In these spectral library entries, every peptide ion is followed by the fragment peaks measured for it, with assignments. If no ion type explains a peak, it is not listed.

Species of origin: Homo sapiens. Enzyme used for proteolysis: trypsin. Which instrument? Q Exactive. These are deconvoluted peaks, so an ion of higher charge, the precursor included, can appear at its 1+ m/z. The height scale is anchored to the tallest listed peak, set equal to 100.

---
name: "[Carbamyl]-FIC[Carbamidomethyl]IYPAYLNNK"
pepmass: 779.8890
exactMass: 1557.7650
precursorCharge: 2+
peaks:
  120.080: 23  # imm. F
  129.102: 19  # y1-H2O
  133.042: 19  # imm. C(cam)
  136.075: 8  # imm. Y
  163.086: 43  # a1
  169.096: 9  # int PA
  191.080: 65  # b1
  243.141: 4  # y2-H2O
  246.126: 37  # int IC[Carbamidomethyl]-CO
  261.155: 10  # y2
  274.121: 42  # int IC[Carbamidomethyl]
  304.164: 31  # b2
  332.158: 22  # int YPA
  375.196: 32  # y3
  387.205: 6  # int IC[Carbamidomethyl]I
  464.193: 23  # b3
  488.280: 19  # y4
  559.280: 5  # int PAYLN
  651.341: 8  # y5
  819.429: 100  # y7
  982.494: 42  # y8
Assignment confidence: high, 90%

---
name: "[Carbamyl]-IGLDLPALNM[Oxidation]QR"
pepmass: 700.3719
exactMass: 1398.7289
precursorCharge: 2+
peaks:
  129.102: 40  # a1
  141.102: 1  # int PA-CO
  143.117: 6  # int GL-CO
  157.097: 33  # b1
  169.097: 5  # int PA
  171.112: 12  # int GL
  175.119: 4  # y1
  214.118: 24  # b2
  229.117: 2  # int LD
  282.180: 2  # int LPA
  286.140: 27  # int GLD
  299.207: 5  # a3
  327.202: 9  # b3
  396.223: 1  # int PALN
  399.223: 31  # int GLDL
  442.229: 18  # b4
  450.212: 1  # y3
  500.256: 5  # y4-CH4SO
  564.255: 6  # y4
  613.340: 3  # y5-CH4SO
  677.340: 5  # y5
  684.379: 3  # y6-CH4SO
  748.373: 7  # y6
  781.429: 100  # y7-CH4SO
  828.398: 3  # y7-NH3
  845.428: 96  # y7
  894.512: 11  # y8-CH4SO
  958.510: 6  # y8
  1009.539: 23  # y9-CH4SO
  1179.641: 7  # y11-CH4SO
Assignment confidence: high, 85%

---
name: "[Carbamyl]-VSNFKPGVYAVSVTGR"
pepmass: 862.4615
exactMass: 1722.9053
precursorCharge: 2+
peaks:
  115.086: 7  # a1
  120.080: 8  # imm. F
  136.075: 1  # imm. Y
  143.081: 10  # b1
  175.118: 4  # y1
  202.081: 7  # int SN
  212.102: 1  # b2-H2O
  254.148: 1  # int PGV
  276.170: 5  # int FK
  326.145: 7  # b3-H2O
  344.154: 7  # b3
  349.150: 4  # int SNF
  488.247: 1  # int PGVYA
  491.220: 2  # b4
  519.284: 1  # y5
  553.300: 1  # y11^2+
  689.393: 1  # y7
  852.454: 4  # y8
  1008.542: 4  # y10
  1105.595: 100  # y11
  1233.689: 13  # y12
Assignment confidence: high, 90%

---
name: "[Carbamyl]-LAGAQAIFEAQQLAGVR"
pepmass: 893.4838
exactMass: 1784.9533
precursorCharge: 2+
peaks:
  157.099: 10  # b1
  175.121: 19  # y1
  200.106: 11  # int AQ
  242.153: 11  # int QL
  285.160: 48  # b3
  328.166: 15  # int AQQ
  356.199: 40  # b4
  402.248: 14  # y4
  555.295: 40  # b6
  771.458: 18  # y7
  842.496: 15  # y8
  1118.611: 100  # y10
  1231.700: 48  # y11
  1302.746: 35  # y12
Assignment confidence: high, 90%